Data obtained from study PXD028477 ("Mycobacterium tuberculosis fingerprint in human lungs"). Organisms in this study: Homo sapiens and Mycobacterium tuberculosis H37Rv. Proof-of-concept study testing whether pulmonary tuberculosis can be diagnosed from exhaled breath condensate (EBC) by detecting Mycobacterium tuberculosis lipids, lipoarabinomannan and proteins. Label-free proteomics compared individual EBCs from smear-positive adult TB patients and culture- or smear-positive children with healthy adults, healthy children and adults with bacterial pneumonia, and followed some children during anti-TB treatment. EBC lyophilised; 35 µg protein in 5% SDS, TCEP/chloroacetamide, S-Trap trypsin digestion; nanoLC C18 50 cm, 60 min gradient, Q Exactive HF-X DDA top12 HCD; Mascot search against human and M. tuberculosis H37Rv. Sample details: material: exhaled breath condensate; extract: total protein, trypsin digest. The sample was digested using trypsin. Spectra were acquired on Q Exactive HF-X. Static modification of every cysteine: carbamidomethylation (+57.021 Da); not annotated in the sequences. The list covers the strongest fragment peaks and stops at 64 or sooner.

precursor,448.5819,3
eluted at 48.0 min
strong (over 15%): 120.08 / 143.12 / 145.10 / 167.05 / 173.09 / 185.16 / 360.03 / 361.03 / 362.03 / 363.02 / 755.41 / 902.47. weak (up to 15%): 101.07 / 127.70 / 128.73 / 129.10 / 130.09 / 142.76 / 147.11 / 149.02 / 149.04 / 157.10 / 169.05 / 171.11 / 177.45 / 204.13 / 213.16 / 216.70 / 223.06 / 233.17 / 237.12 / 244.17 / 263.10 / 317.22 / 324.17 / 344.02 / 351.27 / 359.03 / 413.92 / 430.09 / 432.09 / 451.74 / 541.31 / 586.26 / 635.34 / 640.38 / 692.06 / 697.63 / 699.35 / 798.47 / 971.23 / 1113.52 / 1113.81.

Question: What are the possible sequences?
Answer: TAVGLFDVSHLGK
Probability correct: 99%

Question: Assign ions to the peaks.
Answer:
- 145.10: a2
- 120.08: imm. F
- 173.09: b2
- 902.47: y8
- 755.41: y7
- 451.74: y8^2
- 204.13: y2
- 541.31: y5
- 244.17: a3
- 640.38: y6
- 129.10: y1-H2O
- 317.22: y3
- 147.11: y1
- 324.17: VSH internal
- 130.09: y1-NH3

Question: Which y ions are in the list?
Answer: y1, y2, y3, y5, y6, y7 and y8.